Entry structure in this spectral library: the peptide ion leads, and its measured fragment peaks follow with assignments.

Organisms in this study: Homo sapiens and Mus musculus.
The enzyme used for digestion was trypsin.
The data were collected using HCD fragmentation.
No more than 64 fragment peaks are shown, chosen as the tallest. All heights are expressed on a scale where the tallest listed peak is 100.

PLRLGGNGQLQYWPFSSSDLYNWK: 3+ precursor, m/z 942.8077
101.071   16 Q immonium
120.081   5 F immonium
130.065   11
132.081   9
136.075   44 Y immonium
147.112   6 y1
159.091   100 W immonium
170.060   7
183.149   8 a2
186.087   5 int. GQ
191.081   7
217.133   31 int. PF-CO
242.149   18 int. QL
245.128   17 int. PF
264.134   7 int. QY-CO
292.128   7 int. QY
322.154   11 int. YW-CO
332.160   8 int. PFS
333.192   13 y2
350.149   8 int. YW
367.244   17 b3
391.734   14
430.207   5 y3-NH3
433.253   9
438.738   8 b9-NH3 2+
447.245   37 b9 2+
448.241   6
489.794   7
495.281   5 b10-NH3 2+
503.792   17 b10 2+
512.305   18
553.824   6
558.816   5 b11-H2O 2+
559.310   14 b11-NH3 2+
567.821   38 b11 2+
610.297   14 y4
621.249   9 int. PFSSSD
626.842   6
635.356   9
640.842   8 b12-NH3 2+
649.352   18 b12 2+
672.315   18 y11 2+
708.414   6 b7
720.394   14
723.380   12 y5
728.394   9
742.392   6 b13 2+
765.855   5
790.918   5 b14 2+
838.406   5 y6
893.493   21 b9
925.437   6 y7
978.583   6 a10
1006.577   14 b10
1012.464   10 y8
1099.503   17 y9
1134.636   17 b11
1246.572   8 y10
1269.704   9 a12
1297.699   17 b12
1343.624   48 y11
1455.783   7 a13
1483.778   10 b13
1529.703   5 y12
Estimated confidence: confident, 99%

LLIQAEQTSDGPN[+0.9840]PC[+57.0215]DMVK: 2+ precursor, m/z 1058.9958
112.805   4
129.102   6 y1-H2O
130.087   6 y1-NH3
131.119   4
134.872   3
136.076   4
138.055   16
146.532   3
147.113   16 y1
155.081   4 int. GP
168.067   6
199.180   33 a2
201.334   3
204.087   6
227.175   59 b2
242.149   23 int. IQ
246.182   4 y2
313.186   8 int. IQA
329.145   19 int. QAE
349.898   4
355.235   6 int. LIQ
372.655   4
373.118   18 int. N[+0.9840]PC[+57.0215]
426.270   14 int. LIQA
427.258   5
442.230   5 int. IQAE
492.248   4 y4
504.159   6 int. PC[+57.0215]DM
539.354   7 b5
575.226   5
603.222   8 int. PC[+57.0215]DMV
622.361   5
663.303   5
749.332   100 y6
825.907   4
875.470   4
961.422   12 y8
1018.104   4
1018.436   28 y9
1020.412   4
1160.581   4
1220.473   17 y11
1321.532   15 y12
1322.511   6
1787.118   5
Estimated confidence: confident, 98%